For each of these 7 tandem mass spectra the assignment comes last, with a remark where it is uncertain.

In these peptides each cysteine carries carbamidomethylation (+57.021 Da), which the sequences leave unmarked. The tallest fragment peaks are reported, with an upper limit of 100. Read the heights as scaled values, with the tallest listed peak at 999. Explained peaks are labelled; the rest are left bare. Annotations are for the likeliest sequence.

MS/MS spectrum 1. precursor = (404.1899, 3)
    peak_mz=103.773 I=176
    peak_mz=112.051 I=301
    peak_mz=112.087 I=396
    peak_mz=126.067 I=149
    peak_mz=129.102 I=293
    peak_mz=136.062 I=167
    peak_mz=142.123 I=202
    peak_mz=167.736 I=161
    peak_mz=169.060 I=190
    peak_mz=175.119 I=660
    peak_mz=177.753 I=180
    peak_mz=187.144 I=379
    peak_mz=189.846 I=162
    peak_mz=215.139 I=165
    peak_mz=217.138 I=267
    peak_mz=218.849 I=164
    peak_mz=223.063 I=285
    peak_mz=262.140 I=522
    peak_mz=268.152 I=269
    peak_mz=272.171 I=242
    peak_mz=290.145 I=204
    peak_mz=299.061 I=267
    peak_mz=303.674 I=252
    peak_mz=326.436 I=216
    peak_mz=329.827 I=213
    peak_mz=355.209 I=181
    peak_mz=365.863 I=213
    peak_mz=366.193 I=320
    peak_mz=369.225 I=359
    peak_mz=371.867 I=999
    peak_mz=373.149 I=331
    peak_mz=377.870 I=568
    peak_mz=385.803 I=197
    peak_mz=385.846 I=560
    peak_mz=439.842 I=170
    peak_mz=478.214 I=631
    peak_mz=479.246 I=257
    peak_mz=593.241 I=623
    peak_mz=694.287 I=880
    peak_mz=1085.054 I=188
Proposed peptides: no reliable match

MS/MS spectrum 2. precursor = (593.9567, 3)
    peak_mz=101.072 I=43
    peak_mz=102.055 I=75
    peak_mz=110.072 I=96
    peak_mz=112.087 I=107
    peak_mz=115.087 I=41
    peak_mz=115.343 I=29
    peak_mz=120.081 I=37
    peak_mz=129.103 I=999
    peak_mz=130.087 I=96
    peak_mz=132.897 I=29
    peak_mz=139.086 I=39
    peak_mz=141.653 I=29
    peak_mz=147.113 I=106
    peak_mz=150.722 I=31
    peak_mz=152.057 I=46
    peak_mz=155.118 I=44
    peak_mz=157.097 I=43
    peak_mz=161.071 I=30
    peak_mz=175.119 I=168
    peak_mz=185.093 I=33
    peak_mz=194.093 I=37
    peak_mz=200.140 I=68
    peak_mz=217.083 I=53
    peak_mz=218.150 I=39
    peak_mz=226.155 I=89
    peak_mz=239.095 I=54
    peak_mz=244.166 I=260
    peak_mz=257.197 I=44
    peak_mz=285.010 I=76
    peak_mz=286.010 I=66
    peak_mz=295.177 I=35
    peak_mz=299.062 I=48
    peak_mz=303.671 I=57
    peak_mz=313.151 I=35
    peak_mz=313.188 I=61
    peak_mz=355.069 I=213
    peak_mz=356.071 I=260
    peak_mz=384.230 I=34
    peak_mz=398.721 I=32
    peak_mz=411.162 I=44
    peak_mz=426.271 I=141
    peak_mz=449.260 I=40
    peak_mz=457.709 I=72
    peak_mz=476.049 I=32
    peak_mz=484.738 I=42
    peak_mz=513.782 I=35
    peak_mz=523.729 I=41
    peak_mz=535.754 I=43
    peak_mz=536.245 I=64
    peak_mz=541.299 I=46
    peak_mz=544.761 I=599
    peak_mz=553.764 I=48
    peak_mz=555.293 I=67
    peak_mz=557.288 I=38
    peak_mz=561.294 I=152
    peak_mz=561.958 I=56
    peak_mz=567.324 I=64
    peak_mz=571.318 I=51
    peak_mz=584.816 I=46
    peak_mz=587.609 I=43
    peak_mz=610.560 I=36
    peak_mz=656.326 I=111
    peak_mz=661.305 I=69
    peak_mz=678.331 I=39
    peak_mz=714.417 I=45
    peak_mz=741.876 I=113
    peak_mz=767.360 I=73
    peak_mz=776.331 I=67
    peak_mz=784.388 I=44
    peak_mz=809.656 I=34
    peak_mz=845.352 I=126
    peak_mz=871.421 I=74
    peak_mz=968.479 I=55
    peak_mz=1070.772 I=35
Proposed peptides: not identified

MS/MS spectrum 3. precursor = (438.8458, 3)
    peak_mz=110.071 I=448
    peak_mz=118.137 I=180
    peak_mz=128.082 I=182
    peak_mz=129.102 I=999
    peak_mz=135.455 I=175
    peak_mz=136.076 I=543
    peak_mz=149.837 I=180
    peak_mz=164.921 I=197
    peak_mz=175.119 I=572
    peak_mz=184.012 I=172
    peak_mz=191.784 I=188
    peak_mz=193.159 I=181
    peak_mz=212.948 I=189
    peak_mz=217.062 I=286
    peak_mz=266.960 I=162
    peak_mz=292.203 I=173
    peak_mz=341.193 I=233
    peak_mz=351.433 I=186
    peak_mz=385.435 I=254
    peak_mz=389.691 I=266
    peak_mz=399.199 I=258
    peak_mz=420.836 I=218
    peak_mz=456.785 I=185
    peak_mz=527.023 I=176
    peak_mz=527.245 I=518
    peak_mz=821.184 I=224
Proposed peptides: unidentified

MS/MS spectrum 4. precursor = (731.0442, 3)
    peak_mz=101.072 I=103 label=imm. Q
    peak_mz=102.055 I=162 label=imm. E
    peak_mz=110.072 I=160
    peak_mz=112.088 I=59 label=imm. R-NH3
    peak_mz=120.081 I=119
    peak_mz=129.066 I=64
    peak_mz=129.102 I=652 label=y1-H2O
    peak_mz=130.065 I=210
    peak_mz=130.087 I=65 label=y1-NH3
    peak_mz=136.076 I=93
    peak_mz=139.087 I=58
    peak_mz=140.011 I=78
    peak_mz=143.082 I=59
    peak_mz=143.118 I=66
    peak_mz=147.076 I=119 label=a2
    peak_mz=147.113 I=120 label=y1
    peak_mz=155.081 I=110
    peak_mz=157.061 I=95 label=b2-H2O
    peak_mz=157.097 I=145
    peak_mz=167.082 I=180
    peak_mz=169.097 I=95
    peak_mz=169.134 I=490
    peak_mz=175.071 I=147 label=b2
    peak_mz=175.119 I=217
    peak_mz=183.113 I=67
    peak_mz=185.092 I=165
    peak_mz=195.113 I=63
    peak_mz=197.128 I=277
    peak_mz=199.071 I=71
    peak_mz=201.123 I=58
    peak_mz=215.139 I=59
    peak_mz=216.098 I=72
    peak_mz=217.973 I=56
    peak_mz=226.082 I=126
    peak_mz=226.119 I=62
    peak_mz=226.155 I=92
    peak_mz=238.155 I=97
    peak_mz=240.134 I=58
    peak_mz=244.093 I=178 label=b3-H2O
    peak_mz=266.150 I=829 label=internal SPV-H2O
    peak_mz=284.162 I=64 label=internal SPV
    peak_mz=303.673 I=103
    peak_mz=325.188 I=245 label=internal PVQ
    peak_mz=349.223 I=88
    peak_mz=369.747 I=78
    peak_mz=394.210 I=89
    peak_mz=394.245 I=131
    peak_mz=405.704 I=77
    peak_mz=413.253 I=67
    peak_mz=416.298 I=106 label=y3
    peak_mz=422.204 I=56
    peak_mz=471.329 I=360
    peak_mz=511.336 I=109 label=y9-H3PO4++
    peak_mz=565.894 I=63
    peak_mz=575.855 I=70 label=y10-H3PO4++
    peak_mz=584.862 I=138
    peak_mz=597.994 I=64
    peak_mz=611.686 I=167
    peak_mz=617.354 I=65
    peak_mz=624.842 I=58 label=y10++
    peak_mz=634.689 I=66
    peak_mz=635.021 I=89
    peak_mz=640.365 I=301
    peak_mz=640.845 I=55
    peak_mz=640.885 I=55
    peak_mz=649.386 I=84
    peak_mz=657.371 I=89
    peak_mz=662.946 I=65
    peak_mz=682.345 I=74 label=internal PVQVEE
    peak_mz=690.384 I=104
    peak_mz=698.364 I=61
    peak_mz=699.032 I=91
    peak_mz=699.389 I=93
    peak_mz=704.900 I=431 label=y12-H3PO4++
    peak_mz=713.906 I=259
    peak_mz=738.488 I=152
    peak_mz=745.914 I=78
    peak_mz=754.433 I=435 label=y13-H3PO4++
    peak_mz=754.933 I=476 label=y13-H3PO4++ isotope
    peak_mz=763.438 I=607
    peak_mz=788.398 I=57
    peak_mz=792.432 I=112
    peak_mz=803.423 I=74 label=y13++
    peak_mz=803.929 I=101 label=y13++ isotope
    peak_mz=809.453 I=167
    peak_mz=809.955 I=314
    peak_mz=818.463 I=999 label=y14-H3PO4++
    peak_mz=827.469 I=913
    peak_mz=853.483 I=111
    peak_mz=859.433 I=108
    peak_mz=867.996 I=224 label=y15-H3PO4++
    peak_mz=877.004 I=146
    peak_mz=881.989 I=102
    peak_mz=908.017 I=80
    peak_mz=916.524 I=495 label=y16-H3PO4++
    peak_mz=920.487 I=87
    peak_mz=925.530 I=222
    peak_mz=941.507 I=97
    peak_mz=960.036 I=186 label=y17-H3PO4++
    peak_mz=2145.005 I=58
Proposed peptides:
1) SSSPVQVEEEPVRLAS[+79.9663]LRK	85%
2) SSS[+79.9663]PVQVEEEPVRLASLRK	10%
Positional isomers that this scan does not fully resolve.

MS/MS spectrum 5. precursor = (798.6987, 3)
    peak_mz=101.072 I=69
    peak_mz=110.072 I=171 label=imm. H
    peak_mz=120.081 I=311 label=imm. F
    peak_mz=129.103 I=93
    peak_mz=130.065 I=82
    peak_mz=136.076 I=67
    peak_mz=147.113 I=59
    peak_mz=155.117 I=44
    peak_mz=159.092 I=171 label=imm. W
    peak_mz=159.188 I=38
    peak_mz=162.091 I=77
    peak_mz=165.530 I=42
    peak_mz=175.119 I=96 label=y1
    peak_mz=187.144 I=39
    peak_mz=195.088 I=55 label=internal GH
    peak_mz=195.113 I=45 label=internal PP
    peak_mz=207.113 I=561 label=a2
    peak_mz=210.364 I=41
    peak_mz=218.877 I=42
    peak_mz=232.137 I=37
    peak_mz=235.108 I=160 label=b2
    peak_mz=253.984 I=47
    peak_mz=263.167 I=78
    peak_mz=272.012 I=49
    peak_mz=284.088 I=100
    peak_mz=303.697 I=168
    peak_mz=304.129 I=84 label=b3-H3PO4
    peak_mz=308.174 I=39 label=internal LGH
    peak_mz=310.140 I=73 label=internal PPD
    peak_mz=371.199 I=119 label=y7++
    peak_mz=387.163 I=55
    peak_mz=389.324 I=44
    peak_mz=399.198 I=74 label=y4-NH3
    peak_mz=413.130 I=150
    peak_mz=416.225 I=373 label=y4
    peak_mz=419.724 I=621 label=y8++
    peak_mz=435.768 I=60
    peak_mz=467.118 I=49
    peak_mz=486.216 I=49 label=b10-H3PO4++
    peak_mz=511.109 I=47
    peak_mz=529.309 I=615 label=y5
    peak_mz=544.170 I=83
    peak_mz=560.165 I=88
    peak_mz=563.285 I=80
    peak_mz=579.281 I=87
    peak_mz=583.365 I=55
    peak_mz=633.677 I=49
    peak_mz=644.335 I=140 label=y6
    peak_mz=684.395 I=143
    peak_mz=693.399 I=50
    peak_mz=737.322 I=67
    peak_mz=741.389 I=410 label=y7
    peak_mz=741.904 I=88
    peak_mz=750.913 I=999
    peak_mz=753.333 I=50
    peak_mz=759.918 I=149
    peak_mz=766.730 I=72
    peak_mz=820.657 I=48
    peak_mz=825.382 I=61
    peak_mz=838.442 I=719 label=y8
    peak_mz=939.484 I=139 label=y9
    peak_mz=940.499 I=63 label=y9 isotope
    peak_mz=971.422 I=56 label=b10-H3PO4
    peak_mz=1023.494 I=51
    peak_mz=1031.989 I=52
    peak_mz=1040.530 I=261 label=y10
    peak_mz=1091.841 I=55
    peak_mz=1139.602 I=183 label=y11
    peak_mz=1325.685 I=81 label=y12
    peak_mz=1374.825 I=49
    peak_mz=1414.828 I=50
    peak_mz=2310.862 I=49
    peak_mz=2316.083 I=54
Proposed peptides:
1) SFS[+79.9663]TGSDLGHWVTTPPDIPGSR	50%
2) SFST[+79.9663]GSDLGHWVTTPPDIPGSR	25%
3) SFSTGS[+79.9663]DLGHWVTTPPDIPGSR	20%
Positional isomers that this scan does not fully resolve.

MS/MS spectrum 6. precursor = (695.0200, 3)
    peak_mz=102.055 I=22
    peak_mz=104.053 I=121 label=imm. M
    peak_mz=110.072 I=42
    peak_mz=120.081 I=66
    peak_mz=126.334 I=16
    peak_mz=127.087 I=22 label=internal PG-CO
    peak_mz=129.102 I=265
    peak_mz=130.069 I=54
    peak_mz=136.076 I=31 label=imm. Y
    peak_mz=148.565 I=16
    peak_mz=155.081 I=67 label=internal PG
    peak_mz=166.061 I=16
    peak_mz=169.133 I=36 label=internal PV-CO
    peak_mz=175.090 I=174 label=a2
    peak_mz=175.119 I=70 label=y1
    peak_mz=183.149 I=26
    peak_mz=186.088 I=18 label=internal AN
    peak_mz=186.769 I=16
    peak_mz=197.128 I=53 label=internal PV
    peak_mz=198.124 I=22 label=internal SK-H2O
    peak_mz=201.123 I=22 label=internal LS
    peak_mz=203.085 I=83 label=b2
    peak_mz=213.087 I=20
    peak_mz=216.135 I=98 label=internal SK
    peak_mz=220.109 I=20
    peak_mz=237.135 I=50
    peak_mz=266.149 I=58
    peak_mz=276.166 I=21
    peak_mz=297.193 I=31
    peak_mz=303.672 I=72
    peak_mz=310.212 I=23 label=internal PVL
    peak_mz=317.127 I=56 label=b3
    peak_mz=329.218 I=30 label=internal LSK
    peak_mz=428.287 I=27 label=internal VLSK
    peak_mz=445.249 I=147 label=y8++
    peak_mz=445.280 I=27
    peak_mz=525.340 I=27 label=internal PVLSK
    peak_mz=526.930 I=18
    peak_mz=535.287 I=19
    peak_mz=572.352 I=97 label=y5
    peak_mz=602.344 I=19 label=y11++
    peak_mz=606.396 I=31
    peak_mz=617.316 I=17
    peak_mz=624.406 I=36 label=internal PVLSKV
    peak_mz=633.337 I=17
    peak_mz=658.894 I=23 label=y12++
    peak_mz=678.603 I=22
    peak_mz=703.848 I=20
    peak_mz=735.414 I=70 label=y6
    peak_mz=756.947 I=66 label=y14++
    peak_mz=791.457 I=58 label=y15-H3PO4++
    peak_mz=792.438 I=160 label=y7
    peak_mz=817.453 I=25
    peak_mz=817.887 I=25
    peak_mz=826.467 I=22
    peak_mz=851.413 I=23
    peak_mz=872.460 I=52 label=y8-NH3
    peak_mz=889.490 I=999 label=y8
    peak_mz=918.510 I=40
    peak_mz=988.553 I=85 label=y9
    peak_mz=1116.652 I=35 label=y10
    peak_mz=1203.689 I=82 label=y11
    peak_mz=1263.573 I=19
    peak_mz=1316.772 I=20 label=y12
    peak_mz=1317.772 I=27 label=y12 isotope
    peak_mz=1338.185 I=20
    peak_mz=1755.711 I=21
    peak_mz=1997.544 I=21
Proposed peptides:
1) MANSS[+79.9663]PVLSKVPGYGLQVR	98%

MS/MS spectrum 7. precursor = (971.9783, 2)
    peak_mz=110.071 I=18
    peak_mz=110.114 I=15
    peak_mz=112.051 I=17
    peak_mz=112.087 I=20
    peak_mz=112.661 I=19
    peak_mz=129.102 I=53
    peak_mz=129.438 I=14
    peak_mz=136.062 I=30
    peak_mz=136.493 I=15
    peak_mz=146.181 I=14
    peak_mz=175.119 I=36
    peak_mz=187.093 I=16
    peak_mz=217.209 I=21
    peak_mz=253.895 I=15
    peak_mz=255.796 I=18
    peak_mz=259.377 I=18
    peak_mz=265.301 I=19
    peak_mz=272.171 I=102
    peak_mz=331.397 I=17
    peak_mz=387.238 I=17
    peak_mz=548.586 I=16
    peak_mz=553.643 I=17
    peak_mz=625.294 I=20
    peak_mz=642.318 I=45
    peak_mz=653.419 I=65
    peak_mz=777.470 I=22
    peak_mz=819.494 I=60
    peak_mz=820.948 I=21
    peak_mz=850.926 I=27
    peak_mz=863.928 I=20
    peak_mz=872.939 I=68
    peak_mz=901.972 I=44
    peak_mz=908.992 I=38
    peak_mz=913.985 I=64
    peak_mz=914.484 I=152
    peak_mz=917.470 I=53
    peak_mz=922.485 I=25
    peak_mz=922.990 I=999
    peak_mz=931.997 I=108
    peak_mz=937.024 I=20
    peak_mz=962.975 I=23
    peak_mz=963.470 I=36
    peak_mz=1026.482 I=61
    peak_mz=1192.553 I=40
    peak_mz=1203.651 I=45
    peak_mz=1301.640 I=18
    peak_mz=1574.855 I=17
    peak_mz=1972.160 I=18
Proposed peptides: unknown

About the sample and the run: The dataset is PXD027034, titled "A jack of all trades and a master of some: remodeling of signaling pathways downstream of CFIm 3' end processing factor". The analysed material came from Homo sapiens. The instrument in this experiment was Q Exactive HF.